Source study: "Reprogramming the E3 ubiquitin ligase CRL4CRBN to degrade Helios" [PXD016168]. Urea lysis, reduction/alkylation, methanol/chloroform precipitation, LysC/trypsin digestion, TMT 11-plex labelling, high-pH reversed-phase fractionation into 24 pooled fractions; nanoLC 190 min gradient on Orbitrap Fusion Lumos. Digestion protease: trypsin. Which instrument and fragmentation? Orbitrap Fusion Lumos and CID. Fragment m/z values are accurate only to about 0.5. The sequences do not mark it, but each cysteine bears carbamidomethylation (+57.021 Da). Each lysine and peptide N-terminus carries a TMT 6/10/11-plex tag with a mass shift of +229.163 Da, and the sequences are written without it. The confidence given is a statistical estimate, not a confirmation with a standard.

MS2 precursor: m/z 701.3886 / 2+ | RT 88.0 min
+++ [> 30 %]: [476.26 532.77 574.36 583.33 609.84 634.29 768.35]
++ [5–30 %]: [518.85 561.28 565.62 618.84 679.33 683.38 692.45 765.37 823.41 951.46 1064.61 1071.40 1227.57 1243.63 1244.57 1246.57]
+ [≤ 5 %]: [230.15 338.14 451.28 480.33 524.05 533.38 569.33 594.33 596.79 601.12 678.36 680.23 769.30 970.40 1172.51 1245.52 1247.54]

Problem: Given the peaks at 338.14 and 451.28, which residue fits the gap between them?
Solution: Observed 113.14, residue mass 113.08, matched to leucine or isoleucine (L/I).

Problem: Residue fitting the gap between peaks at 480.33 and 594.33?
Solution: The residue mass of asparagine (N) is 114.04, which matches the gap of 114.00.

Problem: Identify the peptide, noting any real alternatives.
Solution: HLNTQQLTAF, 99%

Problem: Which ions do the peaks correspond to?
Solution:
y3 338.14
y4 451.28
b6 2+ 476.26
b2 480.33
b7 2+ 532.77
y5-H2O 561.28
b8 2+ 583.33
b3 594.33
b9 2+ 618.84
b4-NH3 678.36
precursor-H2O 2+ 692.45
b5 823.41
b6 951.46
b7 1064.61

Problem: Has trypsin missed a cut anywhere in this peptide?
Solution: Missed sites: 0.

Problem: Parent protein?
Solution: Exosome complex component 10 (EXOSC10, Q01780), residues 501 to 510.

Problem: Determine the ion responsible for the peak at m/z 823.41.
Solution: Assignment for m/z 823.41: b5, i.e. the first 5 residues (HLNTQ), charge 1+.

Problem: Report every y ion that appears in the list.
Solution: y3 and y4.